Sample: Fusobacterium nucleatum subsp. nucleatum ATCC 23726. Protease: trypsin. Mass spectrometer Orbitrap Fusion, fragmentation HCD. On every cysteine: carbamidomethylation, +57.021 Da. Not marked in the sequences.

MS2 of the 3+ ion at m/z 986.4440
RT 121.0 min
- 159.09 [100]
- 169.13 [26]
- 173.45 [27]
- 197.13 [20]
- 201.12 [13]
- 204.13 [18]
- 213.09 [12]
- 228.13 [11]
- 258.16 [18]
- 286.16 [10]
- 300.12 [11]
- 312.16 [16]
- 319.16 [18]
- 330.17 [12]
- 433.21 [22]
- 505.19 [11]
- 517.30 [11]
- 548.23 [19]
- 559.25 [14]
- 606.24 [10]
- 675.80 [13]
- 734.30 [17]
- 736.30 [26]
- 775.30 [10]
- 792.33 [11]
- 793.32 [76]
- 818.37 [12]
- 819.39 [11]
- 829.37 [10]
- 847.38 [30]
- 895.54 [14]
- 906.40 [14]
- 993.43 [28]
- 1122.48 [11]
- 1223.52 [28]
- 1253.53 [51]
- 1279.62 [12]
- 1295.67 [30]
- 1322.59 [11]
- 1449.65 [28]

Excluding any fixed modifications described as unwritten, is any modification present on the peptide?
Yes, the following: deamidation on N23.

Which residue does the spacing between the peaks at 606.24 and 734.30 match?
The separation is 128.06, consistent with glutamine (Q) at residue mass 128.06.

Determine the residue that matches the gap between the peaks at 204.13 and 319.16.
A difference of 115.03 is observed; it matches aspartate (D), residue mass 115.03.

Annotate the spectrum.
204.13: y2, 319.16: y3, 433.21: y4, 548.23: y5, 736.30: y7, 793.32: y8, 906.40: y9, 993.43: y10, 1122.48: y11, 1223.52: y12, 1322.59: y13, 606.24: b5, 734.30: b6, 847.38: b7, 1253.53: b11, 1449.65: b13, 775.30: y8-H2O, 829.37: b7-H2O, 819.39: a7, 169.13: int PV-CO, 197.13: int PV, 201.12: int VT, 213.09: int DP, 228.13: int IGG, 258.16: int VW-CO, 286.16: int VW, 312.16: int DPV, 330.17: int VTE, 505.19: int PEYD, 159.09: Imm-W

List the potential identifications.
TPEYDQLFSGDPVWVTESIGGMN(+0.98)NDGK
Estimated probability: 0.90
Could also be: TPEYDQLFSGDPVWVTESIGGMNN(+0.98)DGK, 0.05